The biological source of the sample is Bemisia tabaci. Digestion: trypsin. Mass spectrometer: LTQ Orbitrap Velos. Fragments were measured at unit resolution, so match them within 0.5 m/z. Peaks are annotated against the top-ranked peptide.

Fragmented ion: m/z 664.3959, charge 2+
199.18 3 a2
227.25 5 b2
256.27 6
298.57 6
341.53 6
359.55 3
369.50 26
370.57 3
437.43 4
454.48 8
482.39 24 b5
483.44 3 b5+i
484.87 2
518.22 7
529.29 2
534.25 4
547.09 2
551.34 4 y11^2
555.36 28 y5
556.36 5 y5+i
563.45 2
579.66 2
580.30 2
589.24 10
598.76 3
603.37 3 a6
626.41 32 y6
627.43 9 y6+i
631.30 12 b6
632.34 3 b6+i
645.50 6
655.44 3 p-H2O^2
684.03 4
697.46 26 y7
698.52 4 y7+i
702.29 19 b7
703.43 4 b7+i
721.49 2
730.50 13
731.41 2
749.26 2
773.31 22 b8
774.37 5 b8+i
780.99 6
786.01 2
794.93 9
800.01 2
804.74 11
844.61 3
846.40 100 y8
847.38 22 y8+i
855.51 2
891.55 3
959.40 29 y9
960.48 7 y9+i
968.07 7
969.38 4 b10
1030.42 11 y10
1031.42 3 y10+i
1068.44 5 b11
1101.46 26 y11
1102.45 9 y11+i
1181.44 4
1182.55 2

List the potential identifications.
#1 LIAAIC(+45.99)AAPVVLK (99%)

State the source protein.
DJ-1/PfpI domain-containing protein (BEMITA_LOCUS9286, A0A9P0AGB1), residues 118 to 130; it is shared, with other genes numbering 1.